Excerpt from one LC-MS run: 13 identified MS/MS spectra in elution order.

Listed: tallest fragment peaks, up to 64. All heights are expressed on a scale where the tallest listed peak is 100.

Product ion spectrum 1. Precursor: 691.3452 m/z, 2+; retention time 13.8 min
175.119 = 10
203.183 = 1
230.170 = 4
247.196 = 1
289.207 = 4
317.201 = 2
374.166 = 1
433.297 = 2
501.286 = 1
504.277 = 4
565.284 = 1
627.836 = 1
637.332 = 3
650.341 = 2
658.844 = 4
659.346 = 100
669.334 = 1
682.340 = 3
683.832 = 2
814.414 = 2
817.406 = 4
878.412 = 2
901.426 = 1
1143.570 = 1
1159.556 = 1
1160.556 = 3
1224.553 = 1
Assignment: (+229.16)-SM(+15.99)TPSELSER
Conf.: probable, 90%
Chemical formula: C53[13C]4H97N14[15N]O22S
Mass error: +0.0 ppm
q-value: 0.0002
Ions assigned: 175.119 (y1) | 230.170 (cleaved tag) | 289.207 (a1) | 317.201 (b1) | 374.166 (y3-NH3) | 501.286 (b3-CH4SO) | 504.277 (y4) | 565.284 (b3) | 659.346 (precursor-CH4SO 2+) | 682.340 (precursor-H2O 2+) | 814.414 (b6-CH4SO) | 817.406 (y7) | 878.412 (b6) | 901.426 (y8-NH3) | 1143.570 (b9-CH4SO)

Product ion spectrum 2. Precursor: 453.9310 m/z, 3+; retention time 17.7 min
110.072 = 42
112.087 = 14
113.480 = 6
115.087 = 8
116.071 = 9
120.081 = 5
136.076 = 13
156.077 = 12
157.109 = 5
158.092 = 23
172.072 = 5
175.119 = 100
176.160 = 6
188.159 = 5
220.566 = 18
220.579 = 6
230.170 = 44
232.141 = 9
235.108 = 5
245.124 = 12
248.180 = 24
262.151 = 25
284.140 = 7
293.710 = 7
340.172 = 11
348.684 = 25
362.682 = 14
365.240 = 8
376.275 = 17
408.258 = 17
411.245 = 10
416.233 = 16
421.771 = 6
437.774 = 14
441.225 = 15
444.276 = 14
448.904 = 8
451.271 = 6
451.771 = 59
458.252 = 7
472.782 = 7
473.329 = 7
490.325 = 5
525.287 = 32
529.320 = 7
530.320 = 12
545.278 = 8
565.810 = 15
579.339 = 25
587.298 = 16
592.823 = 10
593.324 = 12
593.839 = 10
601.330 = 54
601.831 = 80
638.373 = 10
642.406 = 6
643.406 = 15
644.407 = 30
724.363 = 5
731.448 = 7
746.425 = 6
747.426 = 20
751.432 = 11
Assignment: (+229.16)-GEEK(+229.16)PWR
Conf.: probable, 90%
Chemical formula: C56[13C]8H100N14[15N]2O16
Mass error: -0.0 ppm
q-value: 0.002
Ions assigned: 112.087 (immonium R-NH3) | 157.109 (y1-H2O) | 158.092 (y1-NH3) | 175.119 (y1) | 230.170 (cleaved tag) | 408.258 (y4 2+) | 416.233 (b2) | 441.225 (y3-NH3) | 451.771 (b4 2+) | 458.252 (y3) | 472.782 (y5 2+) | 545.278 (b3)

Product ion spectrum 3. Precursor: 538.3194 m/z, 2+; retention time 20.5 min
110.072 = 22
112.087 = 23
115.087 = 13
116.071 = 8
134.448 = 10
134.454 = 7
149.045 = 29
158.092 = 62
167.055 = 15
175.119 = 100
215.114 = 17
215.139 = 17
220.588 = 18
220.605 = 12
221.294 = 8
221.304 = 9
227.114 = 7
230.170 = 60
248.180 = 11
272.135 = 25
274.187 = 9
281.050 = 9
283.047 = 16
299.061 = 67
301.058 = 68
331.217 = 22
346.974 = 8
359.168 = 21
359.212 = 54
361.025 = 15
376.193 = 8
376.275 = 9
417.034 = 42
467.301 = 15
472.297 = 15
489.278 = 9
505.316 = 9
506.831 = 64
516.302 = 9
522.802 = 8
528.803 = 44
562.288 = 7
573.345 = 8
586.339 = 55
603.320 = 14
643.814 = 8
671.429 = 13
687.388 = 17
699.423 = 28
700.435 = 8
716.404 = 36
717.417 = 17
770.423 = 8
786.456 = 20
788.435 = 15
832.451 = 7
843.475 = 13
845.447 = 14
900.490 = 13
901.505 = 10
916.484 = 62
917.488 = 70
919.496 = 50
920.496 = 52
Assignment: (+229.16)-ETLNTLR
Conf.: probable, 90%
Chemical formula: C43[13C]4H83N12[15N]O15
Mass error: +0.6 ppm
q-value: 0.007
Ions assigned: 112.087 (immonium R-NH3) | 158.092 (y1-NH3) | 175.119 (y1) | 230.170 (cleaved tag) | 331.217 (a1) | 359.212 (b1) | 573.345 (b3) | 687.388 (b4) | 699.423 (y6-H2O) | 717.417 (y6) | 770.423 (b5-H2O) | 788.435 (b5)

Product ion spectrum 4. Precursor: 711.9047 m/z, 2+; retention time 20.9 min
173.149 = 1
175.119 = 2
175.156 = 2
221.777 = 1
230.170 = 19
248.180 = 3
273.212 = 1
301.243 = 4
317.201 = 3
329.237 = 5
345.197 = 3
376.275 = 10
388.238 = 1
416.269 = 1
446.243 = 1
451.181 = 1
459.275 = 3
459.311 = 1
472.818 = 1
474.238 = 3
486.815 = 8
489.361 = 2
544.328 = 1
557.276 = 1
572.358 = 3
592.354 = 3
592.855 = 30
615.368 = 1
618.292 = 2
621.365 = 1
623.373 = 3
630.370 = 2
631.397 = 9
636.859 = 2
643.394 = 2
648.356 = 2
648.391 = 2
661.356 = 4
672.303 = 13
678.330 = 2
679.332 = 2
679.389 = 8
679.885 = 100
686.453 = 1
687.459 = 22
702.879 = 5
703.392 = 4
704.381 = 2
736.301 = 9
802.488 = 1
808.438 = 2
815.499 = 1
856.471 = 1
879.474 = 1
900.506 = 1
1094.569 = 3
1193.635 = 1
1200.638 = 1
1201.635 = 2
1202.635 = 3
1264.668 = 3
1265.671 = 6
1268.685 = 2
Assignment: (+229.16)-SAALAQEM(+15.99)K(+229.16)
Conf.: probable, 90%
Chemical formula: C55[13C]8H109N13[15N]2O19S
Mass error: -0.4 ppm
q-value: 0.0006
Ions assigned: 230.170 (cleaved tag) | 317.201 (b1) | 376.275 (y1) | 388.238 (b2) | 459.275 (b3) | 459.311 (y2-CH4SO) | 572.358 (b4) | 643.394 (b5) | 703.392 (precursor-NH3 2+)

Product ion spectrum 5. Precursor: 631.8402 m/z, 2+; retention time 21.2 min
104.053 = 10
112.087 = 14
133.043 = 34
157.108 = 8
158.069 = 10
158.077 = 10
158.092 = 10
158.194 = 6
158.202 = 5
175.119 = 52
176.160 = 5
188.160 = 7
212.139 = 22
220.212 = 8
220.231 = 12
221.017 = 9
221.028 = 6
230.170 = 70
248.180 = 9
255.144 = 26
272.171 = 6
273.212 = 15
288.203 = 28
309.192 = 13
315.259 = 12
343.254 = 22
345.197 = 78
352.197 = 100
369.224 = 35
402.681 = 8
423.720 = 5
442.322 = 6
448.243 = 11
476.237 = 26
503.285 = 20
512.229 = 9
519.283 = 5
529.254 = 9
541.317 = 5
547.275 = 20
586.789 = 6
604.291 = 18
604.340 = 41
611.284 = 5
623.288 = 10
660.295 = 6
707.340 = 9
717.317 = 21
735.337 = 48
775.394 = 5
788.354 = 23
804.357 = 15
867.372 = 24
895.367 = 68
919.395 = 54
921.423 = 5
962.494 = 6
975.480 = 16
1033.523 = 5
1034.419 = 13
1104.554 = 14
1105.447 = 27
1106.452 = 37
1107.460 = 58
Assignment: (+229.16)-ISAC(+57.02)NAELR
Conf.: probable, 90%
Chemical formula: C49[13C]4H92N15[15N]O17S
Mass error: +0.5 ppm
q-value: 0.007
Ions assigned: 112.087 (immonium R-NH3) | 133.043 (immonium C(cam)) | 157.108 (y1-H2O) | 158.092 (y1-NH3) | 175.119 (y1) | 230.170 (cleaved tag) | 288.203 (y2) | 315.259 (a1) | 343.254 (b1) | 775.394 (b5) | 975.480 (b7)
Another precursor seems to contribute: (+229.16)-DMAGMC(+57.02)PPR [z=2] - 272.171 (y2) | 369.224 (y3) | 476.237 (b2) | 529.254 (y4) | 547.275 (b3) | 604.291 (b4) | 660.295 (y5) | 717.317 (y6) | 735.337 (b5) | 788.354 (y7) | 895.367 (b6) | 919.395 (y8)

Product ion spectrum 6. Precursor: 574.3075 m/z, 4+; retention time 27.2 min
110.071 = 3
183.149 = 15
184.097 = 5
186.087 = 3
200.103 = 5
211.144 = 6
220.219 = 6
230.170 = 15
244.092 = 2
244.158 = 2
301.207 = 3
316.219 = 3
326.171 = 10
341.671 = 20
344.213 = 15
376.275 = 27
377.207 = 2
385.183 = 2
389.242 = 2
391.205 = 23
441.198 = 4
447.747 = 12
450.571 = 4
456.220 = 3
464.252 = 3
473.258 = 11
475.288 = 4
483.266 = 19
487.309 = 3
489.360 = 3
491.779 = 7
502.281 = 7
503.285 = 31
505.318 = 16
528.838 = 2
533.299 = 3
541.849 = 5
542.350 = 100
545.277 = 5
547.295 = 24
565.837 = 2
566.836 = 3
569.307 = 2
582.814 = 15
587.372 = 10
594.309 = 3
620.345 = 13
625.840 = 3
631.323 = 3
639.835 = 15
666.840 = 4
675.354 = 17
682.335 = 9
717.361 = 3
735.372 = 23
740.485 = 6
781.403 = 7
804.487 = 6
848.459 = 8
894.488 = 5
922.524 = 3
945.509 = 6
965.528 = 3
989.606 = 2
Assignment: (+229.16)-EADHVIAQANAPLDDEK(+229.16)
Conf.: secure, 98%
Chemical formula: C93[13C]8H162N24[15N]2O34
Mass error: +2.3 ppm
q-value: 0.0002
Ions assigned: 110.071 (immonium H) | 183.149 (internal-PL-CO) | 186.087 (internal-AN) | 200.103 (internal-AQ) | 211.144 (internal-PL) | 230.170 (cleaved tag) | 244.158 (y2-H2O 2+) | 326.171 (internal-PLD) | 341.671 (b4 2+) | 376.275 (y1) | 385.183 (internal-AQAN) | 391.205 (b5 2+) | 441.198 (internal-PLDD) | 447.747 (b6 2+) | 464.252 (y6-H2O 2+) | 473.258 (y6 2+) | 483.266 (b7 2+) | 487.309 (y2-H2O) | 505.318 (y2) | 545.277 (b3) | 547.295 (b8 2+) | 582.814 (b9 2+) | 620.345 (y3) | 631.323 (b10-NH3 2+) | 639.835 (b10 2+) | 666.840 (b11-NH3 2+) | 675.354 (b11 2+) | 682.335 (b4) | 717.361 (y4-H2O) | 735.372 (y4) | 781.403 (b5) | 848.459 (y5) | 894.488 (b6) | 945.509 (y6) | 965.528 (b7)

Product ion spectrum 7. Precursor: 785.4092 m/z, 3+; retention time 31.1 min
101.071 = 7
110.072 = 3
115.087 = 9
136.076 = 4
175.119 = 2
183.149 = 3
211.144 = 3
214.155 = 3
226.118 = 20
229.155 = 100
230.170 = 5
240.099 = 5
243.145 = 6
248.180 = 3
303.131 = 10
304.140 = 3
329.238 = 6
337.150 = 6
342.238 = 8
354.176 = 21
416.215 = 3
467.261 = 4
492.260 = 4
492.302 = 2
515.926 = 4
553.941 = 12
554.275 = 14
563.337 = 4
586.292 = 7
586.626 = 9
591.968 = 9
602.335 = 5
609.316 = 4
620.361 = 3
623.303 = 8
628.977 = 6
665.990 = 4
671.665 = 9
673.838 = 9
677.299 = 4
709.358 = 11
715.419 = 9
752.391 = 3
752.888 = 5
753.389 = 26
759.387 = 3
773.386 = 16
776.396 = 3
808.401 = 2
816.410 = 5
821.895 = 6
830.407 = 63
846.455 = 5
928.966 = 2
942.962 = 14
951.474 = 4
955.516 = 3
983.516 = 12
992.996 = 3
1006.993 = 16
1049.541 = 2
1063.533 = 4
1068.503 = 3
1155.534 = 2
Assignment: (+229.16)-VYAGPEHPHEAQNPQQLPL
Conf.: secure, 99%
Chemical formula: C103[13C]4H161N28[15N]O31
Mass error: +1.7 ppm
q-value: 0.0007
Ions assigned: 101.071 (immonium Q) | 110.072 (immonium H) | 136.076 (immonium Y) | 211.144 (y2-H2O) | 226.118 (internal-PQ) | 229.155 (y2) | 230.170 (cleaved tag) | 329.238 (b1) | 342.238 (y3) | 354.176 (internal-PQQ) | 467.261 (internal-PQQL) | 492.260 (b7 2+) | 492.302 (b2) | 563.337 (b3) | 609.316 (b9 2+) | 620.361 (b4) | 673.838 (b10 2+) | 677.299 (internal-PHEAQN) | 709.358 (b11 2+) | 773.386 (b12 2+) | 821.895 (b13-NH3 2+) | 830.407 (b13 2+) | 846.455 (b6) | 942.962 (b15 2+) | 955.516 (a7) | 983.516 (b7) | 1006.993 (b16 2+) | 1063.533 (b17 2+)

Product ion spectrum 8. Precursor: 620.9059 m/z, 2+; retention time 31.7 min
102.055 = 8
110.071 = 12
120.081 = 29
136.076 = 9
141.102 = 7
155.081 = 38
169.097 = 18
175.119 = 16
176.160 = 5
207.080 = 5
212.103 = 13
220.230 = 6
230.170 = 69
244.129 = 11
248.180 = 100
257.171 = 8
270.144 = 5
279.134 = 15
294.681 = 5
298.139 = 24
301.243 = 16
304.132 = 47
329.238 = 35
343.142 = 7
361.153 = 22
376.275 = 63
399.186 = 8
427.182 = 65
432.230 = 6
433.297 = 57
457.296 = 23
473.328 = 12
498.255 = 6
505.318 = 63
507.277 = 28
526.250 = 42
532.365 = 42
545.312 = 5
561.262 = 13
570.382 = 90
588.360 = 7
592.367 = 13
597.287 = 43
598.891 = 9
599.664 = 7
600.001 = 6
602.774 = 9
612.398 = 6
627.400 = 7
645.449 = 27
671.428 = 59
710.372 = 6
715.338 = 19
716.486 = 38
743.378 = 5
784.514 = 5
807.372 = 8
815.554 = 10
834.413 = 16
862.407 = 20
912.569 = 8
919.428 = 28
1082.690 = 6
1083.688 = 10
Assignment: (+229.16)-VQLTPPK(+229.16)
Conf.: secure, 99%
Chemical formula: C52[13C]8H103N11[15N]2O14
Mass error: +1.3 ppm
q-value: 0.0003
Ions assigned: 230.170 (cleaved tag) | 301.243 (a1) | 329.238 (b1) | 376.275 (y1) | 457.296 (b2) | 473.328 (y2) | 570.382 (b3) | 671.428 (b4) | 784.514 (y5) | 912.569 (y6)

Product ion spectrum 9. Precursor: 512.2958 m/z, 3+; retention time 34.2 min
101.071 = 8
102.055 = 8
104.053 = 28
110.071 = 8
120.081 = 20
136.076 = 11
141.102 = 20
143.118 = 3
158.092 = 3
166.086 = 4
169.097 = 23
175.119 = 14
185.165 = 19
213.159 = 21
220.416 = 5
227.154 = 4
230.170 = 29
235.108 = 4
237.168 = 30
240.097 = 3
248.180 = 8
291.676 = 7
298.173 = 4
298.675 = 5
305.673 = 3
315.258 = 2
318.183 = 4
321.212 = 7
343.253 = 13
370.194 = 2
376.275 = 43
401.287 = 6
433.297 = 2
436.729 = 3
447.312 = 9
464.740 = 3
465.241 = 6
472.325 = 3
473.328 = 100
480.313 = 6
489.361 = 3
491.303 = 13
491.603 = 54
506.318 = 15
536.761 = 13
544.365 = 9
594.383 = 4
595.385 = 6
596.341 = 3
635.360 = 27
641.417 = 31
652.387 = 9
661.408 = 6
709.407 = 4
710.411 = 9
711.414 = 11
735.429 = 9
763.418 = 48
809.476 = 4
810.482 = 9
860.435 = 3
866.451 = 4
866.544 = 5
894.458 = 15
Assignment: (+229.16)-LYEQMPAPK(+229.16)
Conf.: secure, 99%
Chemical formula: C65[13C]8H117N13[15N]2O18S
Mass error: +1.6 ppm
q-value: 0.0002
Ions assigned: 101.071 (immonium Q) | 102.055 (immonium E) | 104.053 (immonium M) | 136.076 (immonium Y) | 141.102 (internal-PA-CO) | 169.097 (internal-PA) | 230.170 (cleaved tag) | 237.168 (y2 2+) | 315.258 (a1) | 321.212 (y4 2+) | 343.253 (b1) | 376.275 (y1) | 473.328 (y2) | 506.318 (b2) | 544.365 (y3) | 635.360 (b3) | 641.417 (y4) | 763.418 (b4) | 894.458 (b5)

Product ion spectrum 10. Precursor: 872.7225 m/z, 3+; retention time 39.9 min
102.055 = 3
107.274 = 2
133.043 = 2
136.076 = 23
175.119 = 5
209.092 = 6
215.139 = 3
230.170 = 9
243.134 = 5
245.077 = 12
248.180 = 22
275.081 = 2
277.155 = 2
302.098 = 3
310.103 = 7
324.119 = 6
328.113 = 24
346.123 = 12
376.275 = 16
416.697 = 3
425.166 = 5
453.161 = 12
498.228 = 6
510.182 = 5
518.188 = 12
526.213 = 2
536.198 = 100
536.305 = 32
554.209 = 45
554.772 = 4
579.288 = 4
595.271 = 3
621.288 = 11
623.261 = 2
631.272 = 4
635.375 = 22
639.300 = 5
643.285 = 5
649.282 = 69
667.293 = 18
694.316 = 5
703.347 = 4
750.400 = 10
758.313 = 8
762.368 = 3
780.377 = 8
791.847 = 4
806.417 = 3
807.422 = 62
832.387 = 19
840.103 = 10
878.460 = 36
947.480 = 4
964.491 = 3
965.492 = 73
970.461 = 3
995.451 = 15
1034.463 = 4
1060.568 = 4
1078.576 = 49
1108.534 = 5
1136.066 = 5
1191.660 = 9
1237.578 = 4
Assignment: (+229.16)-SEQEEYLEANC(+57.02)YIDSSFM(+15.99)R
Conf.: probable, 90%
Chemical formula: C108[13C]4H167N26[15N]O41S2
Mass error: +3.7 ppm
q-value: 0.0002
Ions assigned: 102.055 (immonium E) | 133.043 (immonium C(cam)) | 136.076 (immonium Y) | 175.119 (y1) | 230.170 (cleaved tag) | 579.288 (y5-CH4SO) | 643.285 (y5) | 694.316 (y6-CH4SO) | 703.347 (b4) | 758.313 (y6) | 832.387 (b5) | 970.461 (y8-CH4SO) | 995.451 (b6) | 1034.463 (y8) | 1108.534 (b7) | 1237.578 (b8)

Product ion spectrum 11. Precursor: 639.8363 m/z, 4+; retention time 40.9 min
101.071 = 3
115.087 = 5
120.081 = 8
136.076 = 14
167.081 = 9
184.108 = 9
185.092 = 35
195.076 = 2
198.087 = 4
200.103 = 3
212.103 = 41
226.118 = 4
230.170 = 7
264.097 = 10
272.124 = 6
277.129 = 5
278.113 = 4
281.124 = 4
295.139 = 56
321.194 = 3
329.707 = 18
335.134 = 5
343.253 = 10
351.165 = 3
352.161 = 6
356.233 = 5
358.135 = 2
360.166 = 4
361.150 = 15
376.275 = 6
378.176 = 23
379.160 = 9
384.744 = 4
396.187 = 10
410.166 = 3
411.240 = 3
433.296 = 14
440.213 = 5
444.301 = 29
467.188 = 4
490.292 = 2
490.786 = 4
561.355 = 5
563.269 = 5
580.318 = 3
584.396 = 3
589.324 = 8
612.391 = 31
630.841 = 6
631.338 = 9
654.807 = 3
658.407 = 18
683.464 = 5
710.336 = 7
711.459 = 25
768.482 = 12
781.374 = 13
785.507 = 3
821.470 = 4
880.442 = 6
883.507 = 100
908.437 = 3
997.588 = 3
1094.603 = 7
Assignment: (+229.16)-SMDFAVNDQAQVTVYPQGK(+229.16)
Conf.: secure, 99%
Chemical formula: C107[13C]8H180N26[15N]2O35S
Mass error: +2.5 ppm
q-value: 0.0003
Ions assigned: 101.071 (immonium Q) | 120.081 (immonium F) | 136.076 (immonium Y) | 230.170 (cleaved tag) | 321.194 (y4-NH3 2+) | 329.707 (y4 2+) | 376.275 (y1) | 411.240 (y5 2+) | 433.296 (y2) | 561.355 (y3) | 563.269 (b3) | 658.407 (y4) | 710.336 (b4) | 781.374 (b5) | 821.470 (y5) | 880.442 (b6)

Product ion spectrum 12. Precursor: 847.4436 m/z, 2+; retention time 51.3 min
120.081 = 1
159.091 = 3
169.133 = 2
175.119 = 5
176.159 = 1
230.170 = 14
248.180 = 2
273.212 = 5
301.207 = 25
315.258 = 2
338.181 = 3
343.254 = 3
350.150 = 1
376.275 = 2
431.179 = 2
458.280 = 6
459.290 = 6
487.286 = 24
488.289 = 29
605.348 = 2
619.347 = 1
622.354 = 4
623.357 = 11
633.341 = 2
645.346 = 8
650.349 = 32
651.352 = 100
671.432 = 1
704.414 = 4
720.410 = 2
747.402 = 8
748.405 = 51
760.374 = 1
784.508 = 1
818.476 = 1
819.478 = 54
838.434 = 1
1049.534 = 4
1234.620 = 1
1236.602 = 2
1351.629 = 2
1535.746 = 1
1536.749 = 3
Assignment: (+229.16)-IDFSLEDAGGWVR
Conf.: probable, 90%
Chemical formula: C74[13C]4H117N18[15N]O23
Mass error: +3.1 ppm
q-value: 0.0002
Ions assigned: 120.081 (immonium F) | 159.091 (immonium W) | 175.119 (y1) | 230.170 (cleaved tag) | 315.258 (a1) | 343.254 (b1) | 458.280 (b2) | 605.348 (b3) | 645.346 (y6) | 760.374 (y7) | 838.434 (precursor-H2O 2+) | 1049.534 (b7) | 1234.620 (b10) | 1236.602 (y11) | 1351.629 (y12)

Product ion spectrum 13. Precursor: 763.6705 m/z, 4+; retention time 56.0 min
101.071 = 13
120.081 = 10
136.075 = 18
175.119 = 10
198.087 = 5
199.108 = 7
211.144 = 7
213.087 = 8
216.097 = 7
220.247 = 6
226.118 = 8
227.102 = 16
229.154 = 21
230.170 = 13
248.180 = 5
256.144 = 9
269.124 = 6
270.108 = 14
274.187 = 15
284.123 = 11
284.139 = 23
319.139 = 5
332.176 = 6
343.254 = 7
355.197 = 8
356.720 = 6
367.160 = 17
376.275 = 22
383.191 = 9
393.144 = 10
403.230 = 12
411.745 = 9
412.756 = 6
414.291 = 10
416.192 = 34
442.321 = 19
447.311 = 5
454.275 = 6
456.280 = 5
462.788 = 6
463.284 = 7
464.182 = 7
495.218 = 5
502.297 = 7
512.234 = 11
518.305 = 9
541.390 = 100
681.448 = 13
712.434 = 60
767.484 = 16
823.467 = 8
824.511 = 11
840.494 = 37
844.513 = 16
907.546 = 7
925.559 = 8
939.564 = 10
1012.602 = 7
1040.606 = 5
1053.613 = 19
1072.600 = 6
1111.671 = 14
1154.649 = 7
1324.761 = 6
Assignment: (+229.16)-LVVPEGTQPDGLEYGLNTVQPLVEVR
Conf.: secure, 99%
Chemical formula: C134[13C]4H224N33[15N]O43
Mass error: +1.2 ppm
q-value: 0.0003
Ions assigned: 101.071 (immonium Q) | 136.075 (immonium Y) | 175.119 (y1) | 198.087 (internal-NT-H2O) | 199.108 (internal-PE-CO) | 211.144 (internal-PL) | 213.087 (internal-PD) | 216.097 (internal-NT) | 226.118 (internal-QP) | 227.102 (internal-PE) | 230.170 (cleaved tag) | 270.108 (internal-PDG) | 274.187 (y2) | 284.123 (internal-PEG) | 343.254 (b1) | 356.720 (y6 2+) | 383.191 (internal-VPEG) | 403.230 (y3) | 411.745 (y7-H2O 2+) | 442.321 (b2) | 502.297 (y4) | 512.234 (internal-PDGLE) | 541.390 (b3) | 712.434 (y6) | 767.484 (b5) | 823.467 (y7-NH3) | 824.511 (b6) | 840.494 (y7) | 907.546 (b7-H2O) | 925.559 (b7) | 939.564 (y8) | 1040.606 (y9) | 1053.613 (b8) | 1154.649 (y10) | 1324.761 (y12)

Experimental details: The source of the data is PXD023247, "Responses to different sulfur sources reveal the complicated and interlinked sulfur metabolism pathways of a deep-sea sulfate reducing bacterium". The sample comes from Oceanidesulfovibrio marinus. Sample details: run type: fraction series; strain: CS1; material: cells. The protease here was trypsin. MS/MS on Q Exactive Plus, fragmentation by HCD.